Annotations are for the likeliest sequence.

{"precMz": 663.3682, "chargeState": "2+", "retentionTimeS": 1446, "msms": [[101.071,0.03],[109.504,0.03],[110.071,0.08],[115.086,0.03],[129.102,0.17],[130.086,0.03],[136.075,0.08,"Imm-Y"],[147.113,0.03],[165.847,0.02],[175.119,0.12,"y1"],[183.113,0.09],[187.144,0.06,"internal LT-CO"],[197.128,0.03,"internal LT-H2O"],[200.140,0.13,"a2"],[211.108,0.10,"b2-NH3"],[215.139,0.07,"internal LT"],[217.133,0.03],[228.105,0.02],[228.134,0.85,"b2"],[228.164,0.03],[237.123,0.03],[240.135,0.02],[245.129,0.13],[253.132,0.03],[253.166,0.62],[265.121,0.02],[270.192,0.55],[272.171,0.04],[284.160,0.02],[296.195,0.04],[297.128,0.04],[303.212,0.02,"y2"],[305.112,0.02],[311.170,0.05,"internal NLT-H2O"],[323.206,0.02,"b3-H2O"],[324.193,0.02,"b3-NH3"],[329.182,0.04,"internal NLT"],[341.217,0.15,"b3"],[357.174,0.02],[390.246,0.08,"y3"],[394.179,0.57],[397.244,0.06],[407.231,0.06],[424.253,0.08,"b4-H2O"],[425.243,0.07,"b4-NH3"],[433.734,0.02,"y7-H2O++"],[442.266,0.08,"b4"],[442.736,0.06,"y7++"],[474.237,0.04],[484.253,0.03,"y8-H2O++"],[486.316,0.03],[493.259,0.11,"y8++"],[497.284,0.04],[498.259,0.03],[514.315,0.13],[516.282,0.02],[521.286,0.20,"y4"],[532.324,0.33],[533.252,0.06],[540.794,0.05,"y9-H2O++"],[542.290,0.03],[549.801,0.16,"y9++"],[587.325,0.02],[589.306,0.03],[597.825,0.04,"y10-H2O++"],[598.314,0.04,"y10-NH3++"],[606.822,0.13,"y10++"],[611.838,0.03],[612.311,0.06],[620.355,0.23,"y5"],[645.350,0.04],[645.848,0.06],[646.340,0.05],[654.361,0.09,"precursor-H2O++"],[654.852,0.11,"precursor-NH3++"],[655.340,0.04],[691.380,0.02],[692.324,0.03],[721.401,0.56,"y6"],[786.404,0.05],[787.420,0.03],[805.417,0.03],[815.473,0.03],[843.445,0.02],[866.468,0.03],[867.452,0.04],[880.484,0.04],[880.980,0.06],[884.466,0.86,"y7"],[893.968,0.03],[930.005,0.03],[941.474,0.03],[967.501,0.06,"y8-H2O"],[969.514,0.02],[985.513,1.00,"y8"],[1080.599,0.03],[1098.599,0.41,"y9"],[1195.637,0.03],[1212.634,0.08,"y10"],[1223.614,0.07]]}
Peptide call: LNLTYTVMSKR
Estimated confidence: 99%
Modifications: none | Formula: C58H100N16O17S | Precursor error: +3.4 ppm | Intensity explained: 58% | Bonds covered: 10 of 10 | Taxon: Akkermansia muciniphila | Observed mass: 1324.722 Da | Residues whose order the peaks leave open: none

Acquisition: Sample: Akkermansia muciniphila ATCC BAA-835. Conditions of this sample: strain: MucT (ATCC BAA-835); material: cells; medium: basal medium; treatment: vehicle control; time: 21 h. Enzymatic digestion was performed using trypsin. Fragmentation: HCD; instrument: Orbitrap Exploris 480.